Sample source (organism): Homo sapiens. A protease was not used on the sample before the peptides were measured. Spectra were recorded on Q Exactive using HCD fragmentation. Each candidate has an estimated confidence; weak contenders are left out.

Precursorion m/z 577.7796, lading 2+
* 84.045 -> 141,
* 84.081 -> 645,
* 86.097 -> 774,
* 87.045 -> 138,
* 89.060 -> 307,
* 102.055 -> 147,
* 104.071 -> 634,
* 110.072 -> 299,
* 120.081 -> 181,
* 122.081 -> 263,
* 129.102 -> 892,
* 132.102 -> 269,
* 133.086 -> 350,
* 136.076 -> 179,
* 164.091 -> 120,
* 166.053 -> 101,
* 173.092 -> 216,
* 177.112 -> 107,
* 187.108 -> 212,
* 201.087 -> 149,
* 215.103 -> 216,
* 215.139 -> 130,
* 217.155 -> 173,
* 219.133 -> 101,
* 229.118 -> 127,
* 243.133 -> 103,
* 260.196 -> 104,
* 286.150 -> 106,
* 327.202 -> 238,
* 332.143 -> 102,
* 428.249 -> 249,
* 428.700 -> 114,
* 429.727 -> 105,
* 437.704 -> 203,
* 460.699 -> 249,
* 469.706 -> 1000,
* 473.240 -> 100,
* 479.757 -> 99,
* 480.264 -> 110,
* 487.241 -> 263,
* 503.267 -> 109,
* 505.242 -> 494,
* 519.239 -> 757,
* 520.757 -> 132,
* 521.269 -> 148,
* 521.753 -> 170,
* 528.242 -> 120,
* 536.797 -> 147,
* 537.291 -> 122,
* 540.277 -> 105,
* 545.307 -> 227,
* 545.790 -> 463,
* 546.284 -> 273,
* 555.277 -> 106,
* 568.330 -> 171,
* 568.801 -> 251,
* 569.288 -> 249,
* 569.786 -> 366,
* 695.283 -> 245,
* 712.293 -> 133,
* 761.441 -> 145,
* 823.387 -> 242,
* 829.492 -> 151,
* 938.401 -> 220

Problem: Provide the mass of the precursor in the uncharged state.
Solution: Evaluating 2 × (m/z − 1.00728) gives 1153.545 Da.

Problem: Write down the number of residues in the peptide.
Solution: A total of 9 residues.

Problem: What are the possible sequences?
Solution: REM[Oxidation]FDKDVV
Assignment confidence: firm, 99%
Alternative assignments: n/a

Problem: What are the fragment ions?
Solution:
y2 217.16
b2 286.15
b5 695.28
b6 823.39
b7 938.40
b7^2+ 469.71
b8^2+ 519.24
b7-H2O^2+ 460.70
imm. E-H2O 84.05
imm. K-NH3 84.08
imm. E 102.06
imm. F 120.08

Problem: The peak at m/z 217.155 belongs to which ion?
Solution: For m/z 217.155, the assignment is y2: the last 2 residues (VV), charge 1+.

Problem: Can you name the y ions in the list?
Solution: y2.

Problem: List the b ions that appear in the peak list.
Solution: b2, b5, b6, b7 and b8.